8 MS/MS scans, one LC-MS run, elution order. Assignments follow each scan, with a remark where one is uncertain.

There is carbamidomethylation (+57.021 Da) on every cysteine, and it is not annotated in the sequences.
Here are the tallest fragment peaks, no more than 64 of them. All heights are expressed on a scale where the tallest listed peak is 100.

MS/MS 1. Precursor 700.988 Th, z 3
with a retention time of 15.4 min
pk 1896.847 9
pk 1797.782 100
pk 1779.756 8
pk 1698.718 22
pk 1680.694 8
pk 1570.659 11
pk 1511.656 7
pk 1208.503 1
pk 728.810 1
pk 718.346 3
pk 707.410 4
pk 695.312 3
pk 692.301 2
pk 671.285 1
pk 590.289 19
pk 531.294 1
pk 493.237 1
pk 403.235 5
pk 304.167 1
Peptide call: FVGVNQHLQPTEDGDCER
Est. probability: 60%
Assignments: 728.810: y12 2+ | 1698.718: y14 +NQ | 304.167: b3 +FVG | 403.235: b4 +V | 1797.782: b16 | 1680.694: y14-H2O | 695.312: prec-NH3 3+

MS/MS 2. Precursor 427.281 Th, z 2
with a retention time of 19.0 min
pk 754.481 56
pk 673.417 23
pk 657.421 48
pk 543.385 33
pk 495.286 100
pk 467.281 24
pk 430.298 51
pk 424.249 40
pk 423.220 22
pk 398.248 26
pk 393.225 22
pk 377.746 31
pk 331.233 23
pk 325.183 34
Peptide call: VPNIVAIK
Est. probability: 95%
Formula: C40H72N10O10
Calculated monoisotopic mass: 852.5433 Da
Explained intensity: 53%
Assignments: 331.233: y3 +AIK | 430.298: y4 +V | 543.385: y5 +I | 657.421: y6 +N | 754.481: y7 +P | 377.746: y7 2+ | 424.249: b4

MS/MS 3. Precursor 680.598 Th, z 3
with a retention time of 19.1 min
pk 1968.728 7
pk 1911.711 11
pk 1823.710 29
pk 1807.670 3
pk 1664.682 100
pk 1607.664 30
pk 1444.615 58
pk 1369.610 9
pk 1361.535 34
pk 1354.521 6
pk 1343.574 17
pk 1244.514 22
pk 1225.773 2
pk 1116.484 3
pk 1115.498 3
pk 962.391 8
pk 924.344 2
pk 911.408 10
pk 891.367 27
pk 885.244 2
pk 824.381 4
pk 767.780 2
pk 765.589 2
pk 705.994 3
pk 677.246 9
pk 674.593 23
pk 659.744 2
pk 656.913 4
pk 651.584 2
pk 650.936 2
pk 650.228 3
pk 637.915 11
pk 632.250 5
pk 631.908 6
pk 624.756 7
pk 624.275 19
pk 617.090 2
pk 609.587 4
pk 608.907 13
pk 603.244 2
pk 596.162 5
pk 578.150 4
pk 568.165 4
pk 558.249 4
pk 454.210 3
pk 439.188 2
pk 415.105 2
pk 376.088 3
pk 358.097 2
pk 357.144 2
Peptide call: no peptide assigned

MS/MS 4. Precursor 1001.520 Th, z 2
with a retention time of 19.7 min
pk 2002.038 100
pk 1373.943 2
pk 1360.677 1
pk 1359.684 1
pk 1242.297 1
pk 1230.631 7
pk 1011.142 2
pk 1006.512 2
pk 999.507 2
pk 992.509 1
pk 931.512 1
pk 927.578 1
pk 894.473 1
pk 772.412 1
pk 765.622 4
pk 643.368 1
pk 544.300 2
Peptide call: TITLDVEPSDSIDNVKQK
Est. probability: 60%
Assignments: 931.512: y8 | 1230.631: y11 +PSD | 1359.684: y12 +E | 544.300: b5 | 643.368: b6 +V | 772.412: b7 +E | 992.509: prec-H2O 2+ | 2002.038: prec | 1360.677: y12 isotope

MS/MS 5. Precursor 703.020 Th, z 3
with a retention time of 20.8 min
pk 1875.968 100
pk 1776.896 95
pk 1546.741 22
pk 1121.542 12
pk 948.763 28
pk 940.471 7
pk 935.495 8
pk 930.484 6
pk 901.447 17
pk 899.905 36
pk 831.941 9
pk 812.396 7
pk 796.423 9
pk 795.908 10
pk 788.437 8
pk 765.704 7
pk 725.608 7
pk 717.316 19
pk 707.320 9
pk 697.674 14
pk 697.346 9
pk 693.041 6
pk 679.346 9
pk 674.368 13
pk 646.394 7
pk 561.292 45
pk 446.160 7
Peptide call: ACVDANNKLGEFNISGIER
Est. probability: 90%
Formula: C88H143N27O31S
Calculated monoisotopic mass: 2106.0164 Da
Explained intensity: 65%
Assignments: 561.292: y5 | 788.437: y7 +NI | 935.495: y8 +F | 1121.542: y10 +GE | 795.908: y14 2+ | 1776.896: y16 +DA | 1875.968: y17 +V | 717.316: b13 2+ | 1546.741: b14 +I | 697.346: prec-NH3 3+ | 697.674: prec-NH3 3+ isotope

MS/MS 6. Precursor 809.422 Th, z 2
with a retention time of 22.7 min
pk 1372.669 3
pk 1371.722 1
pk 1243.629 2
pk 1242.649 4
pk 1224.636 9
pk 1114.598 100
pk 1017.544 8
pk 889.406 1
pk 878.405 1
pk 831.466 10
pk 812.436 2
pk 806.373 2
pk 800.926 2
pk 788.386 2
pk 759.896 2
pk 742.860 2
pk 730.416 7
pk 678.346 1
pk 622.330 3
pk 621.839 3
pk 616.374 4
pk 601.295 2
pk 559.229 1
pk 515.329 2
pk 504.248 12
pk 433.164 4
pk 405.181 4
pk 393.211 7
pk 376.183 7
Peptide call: unknown

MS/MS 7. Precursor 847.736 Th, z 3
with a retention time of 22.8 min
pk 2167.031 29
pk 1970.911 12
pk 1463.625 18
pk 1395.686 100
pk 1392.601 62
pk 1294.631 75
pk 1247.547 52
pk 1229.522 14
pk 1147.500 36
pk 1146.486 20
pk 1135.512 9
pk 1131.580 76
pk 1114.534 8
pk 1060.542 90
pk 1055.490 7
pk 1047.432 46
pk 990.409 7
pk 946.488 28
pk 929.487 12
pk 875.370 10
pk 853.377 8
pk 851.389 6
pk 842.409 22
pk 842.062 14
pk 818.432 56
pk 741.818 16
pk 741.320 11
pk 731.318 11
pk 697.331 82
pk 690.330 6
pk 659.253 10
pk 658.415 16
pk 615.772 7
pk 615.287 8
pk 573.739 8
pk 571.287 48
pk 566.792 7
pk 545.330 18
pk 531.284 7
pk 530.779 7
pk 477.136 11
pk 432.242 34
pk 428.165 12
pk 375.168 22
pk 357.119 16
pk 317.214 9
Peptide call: none found

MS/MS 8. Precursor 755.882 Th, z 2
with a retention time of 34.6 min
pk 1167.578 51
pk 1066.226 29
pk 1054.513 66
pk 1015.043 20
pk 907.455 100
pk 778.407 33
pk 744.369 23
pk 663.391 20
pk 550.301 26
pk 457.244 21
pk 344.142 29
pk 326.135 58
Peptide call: (+42.01)-ATELFEDIFEVR
Est. probability: 99%
Formula: C69H103N15O23
Calculated monoisotopic mass: 1509.7351 Da
Explained intensity: 70%
Assignments: 550.301: y4 | 663.391: y5 +I | 778.407: y6 +D | 907.455: y7 +E | 1054.513: y8 +F | 344.142: b3 +(+42.01)-ATE | 326.135: b3-H2O

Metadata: The sample material stems from Pythium sp. PV So7. The study profiles the secreted/extracellular proteome (secretome) of the human and animal pathogenic oomycete Pythium insidiosum, strain Pi-S, a clinical isolate. Cell-free culture filtrates from cultures grown at ambient (25 °C) and body (37 °C) temperature were analysed in duplicate to find temperature-responsive secreted proteins. Conditions of this sample: strain: Pi-S; material: cell-free culture filtrate; medium: Sabouraud dextrose broth; time: 7 days; treatment: 25 °C (ambient temperature). Protein cleavage by trypsin. The experiment used Bruker Daltonics micrOTOF series as its mass spectrometer.